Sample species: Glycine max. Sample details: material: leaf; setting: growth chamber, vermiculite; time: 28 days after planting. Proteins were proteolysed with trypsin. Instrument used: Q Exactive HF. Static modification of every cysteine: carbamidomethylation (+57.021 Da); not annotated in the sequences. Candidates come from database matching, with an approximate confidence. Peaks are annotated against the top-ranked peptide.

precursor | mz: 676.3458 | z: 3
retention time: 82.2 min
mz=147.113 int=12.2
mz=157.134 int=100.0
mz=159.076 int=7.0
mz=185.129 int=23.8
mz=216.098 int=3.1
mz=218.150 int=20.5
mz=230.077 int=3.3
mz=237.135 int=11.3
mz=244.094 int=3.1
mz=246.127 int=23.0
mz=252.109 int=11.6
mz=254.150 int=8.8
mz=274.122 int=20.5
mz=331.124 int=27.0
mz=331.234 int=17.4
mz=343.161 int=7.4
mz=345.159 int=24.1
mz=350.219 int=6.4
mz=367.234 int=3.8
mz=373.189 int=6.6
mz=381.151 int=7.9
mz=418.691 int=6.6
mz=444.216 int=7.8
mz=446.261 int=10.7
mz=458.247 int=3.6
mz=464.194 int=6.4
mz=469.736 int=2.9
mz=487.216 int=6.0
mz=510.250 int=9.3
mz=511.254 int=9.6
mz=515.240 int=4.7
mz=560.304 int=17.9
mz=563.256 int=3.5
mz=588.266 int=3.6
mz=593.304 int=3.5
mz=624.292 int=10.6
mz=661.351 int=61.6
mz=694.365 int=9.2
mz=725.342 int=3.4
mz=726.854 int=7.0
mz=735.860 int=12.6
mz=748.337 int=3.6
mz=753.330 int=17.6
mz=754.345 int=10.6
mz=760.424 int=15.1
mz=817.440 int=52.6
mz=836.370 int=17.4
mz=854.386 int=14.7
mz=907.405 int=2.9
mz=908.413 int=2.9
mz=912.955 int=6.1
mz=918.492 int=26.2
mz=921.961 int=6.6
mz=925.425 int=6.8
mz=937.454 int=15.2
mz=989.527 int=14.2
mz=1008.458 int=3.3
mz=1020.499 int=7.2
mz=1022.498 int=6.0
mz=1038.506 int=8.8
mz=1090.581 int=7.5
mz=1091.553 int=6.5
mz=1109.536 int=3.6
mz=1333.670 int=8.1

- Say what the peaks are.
  147.113 y1
157.134 a2
159.076 internal TG
185.129 b2
216.098 internal TN
218.150 y2
230.077 internal ND
237.135 internal VH
244.094 internal NE
246.127 internal IC-28
252.109 internal HN
274.122 internal IC
331.124 internal TND
331.234 y3
343.161 internal NDL
345.159 b3
350.219 internal IVH
373.189 internal CIV
381.151 internal HNE
446.261 y4
458.247 b4
510.250 internal CIVH
560.304 y5
661.351 y6
694.365 b6
726.854 y14-18(2+)
735.860 y14(2+)
760.424 y7
817.440 y8
912.955 y17-18(2+)
918.492 y9
921.961 y17(2+)
937.454 b8
989.527 y10
1020.499 b9-18
1038.506 b9
1090.581 y11
1109.536 b10
1333.670 y13

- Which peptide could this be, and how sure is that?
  {"AICIVHNETATGVTNDLAK": "99%"}

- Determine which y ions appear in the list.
  y1, y2, y3, y4, y5, y6, y7, y8, y9, y10, y11, y13, y14 and y17.

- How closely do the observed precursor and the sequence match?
  +0.1 ppm, based on a calculated m/z of 676.3457.

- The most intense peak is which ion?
  What appears at m/z 157.134 is a2, namely the first 2 residues (AI), charge 1+, minus CO.

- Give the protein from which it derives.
  alanine--glyoxylate transaminase (LOC732565, C6TK73), residues 140 to 158 (other genes whose proteins hold it: 4).